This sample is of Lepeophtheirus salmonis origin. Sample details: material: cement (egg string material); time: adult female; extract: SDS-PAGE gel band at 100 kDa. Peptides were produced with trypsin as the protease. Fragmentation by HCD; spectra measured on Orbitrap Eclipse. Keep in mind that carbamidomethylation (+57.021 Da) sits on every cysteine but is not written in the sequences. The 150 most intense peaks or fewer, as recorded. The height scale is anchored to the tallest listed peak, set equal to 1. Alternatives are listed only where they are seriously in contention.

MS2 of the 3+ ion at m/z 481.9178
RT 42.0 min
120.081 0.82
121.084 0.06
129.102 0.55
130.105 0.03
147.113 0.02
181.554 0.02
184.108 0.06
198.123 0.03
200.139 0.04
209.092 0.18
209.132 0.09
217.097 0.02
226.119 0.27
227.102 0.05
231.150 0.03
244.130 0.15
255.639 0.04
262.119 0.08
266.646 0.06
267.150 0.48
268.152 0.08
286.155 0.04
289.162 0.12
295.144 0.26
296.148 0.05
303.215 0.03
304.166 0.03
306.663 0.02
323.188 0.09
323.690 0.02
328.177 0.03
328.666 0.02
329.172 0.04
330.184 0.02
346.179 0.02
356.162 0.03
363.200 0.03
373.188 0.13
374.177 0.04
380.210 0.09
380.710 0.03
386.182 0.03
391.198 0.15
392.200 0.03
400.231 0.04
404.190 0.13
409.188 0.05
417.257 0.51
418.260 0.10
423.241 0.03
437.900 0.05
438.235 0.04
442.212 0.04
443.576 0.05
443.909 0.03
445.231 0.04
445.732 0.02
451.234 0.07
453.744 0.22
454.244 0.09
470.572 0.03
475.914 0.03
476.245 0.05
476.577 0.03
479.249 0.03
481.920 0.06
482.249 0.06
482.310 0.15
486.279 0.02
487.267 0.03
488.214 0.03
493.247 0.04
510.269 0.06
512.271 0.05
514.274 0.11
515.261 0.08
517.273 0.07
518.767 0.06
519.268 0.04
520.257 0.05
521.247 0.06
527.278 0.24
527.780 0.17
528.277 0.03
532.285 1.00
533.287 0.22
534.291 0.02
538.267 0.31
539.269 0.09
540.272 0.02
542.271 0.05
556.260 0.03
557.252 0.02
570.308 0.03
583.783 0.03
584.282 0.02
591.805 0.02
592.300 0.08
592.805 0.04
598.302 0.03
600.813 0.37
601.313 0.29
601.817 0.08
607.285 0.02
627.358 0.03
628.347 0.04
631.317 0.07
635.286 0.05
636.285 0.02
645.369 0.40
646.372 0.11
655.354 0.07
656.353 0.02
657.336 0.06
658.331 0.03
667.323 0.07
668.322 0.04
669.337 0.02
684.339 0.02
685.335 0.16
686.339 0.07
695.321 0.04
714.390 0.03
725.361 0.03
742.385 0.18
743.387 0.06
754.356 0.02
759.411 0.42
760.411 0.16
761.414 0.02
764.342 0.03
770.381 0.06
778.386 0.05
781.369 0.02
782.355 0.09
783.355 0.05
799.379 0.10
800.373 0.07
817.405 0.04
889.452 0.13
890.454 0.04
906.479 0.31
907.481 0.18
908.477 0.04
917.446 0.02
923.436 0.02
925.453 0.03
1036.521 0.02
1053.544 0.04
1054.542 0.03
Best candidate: DKFFFNIDNRK (prob. 99%)
Mods: none | Error: +0.6 ppm | Bond coverage: 10 of 10 | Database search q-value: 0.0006 | Stretches of unproven order: none
Assigned peaks: y(1) = 147.113, y(2) = 303.215, y(3) = 417.257, y(3)²⁺ = 209.132, y(4) = 532.285, y(4)²⁺ = 266.646, y(5) = 645.369, y(5)²⁺ = 323.188, y(6) = 759.411, y(6)²⁺ = 380.210, y(7) = 906.479, y(7)²⁺ = 453.744, y(8) = 1053.544, y(8)²⁺ = 527.278, y(9)²⁺ = 600.813, y(10)³⁺ = 443.576, b(2) = 244.130, b(3) = 391.198, b(4) = 538.267, b(5) = 685.335, b(6) = 799.379, y(1)-H2O = 129.102, y(3)-NH3 = 400.231, y(4)-H2O = 514.274, y(4)-NH3 = 515.261, y(5)-H2O = 627.358, y(5)-NH3 = 628.347, y(6)-NH3 = 742.385, y(7)-NH3 = 889.452, y(7)-NH3²⁺ = 445.231, y(8)-NH3 = 1036.521, y(8)-NH3²⁺ = 518.767, y(9)-H2O²⁺ = 591.805, y(9)-NH3²⁺ = 592.300, b(2)-H2O = 226.119, b(2)-NH3 = 227.102, b(3)-H2O = 373.188, b(4)-H2O = 520.257, b(5)-H2O = 667.323, b(6)-H2O = 781.369, b(6)-NH3 = 782.355, a(3) = 363.200, a(4) = 510.269, a(5) = 657.336, p-H2O³⁺ = 475.914, p-NH3³⁺ = 476.245, p³⁺ = 481.920, internal FN = 262.119, internal FF-CO = 267.150, internal FF = 295.144, internal FFN = 409.188, internal KFF = 423.241, internal FFF = 442.212, internal FFFN = 556.260, internal KFFF = 570.308, imm F = 120.081, imm F M+1 = 121.084, y(1)-H2O M+1 = 130.105, internal FF-CO M+1 = 268.152, internal FF M+1 = 296.148, y(5)²⁺ M+1 = 323.690, y(6)²⁺ M+1 = 380.710, b(3) M+1 = 392.200, y(3) M+1 = 418.260, y(10)³⁺ M+1 = 443.909, y(7)-NH3²⁺ M+1 = 445.732, y(7)²⁺ M+1 = 454.244, p-NH3³⁺ M+1 = 476.577, y(8)-NH3²⁺ M+1 = 519.268, y(8)²⁺ M+1 = 527.780, y(8)²⁺ M+2 = 528.277, y(4) M+1 = 533.287, y(4) M+2 = 534.291, b(4) M+1 = 539.269, b(4) M+2 = 540.272, y(9)-NH3²⁺ M+1 = 592.805, y(9)²⁺ M+1 = 601.313, y(9)²⁺ M+2 = 601.817, y(5) M+1 = 646.372, b(5)-H2O M+1 = 668.322, b(5) M+1 = 686.339, y(6)-NH3 M+1 = 743.387, y(6) M+1 = 760.411, y(6) M+2 = 761.414, b(6)-NH3 M+1 = 783.355, y(7)-NH3 M+1 = 890.454, y(7) M+1 = 907.481, y(7) M+2 = 908.477, y(8) M+1 = 1054.542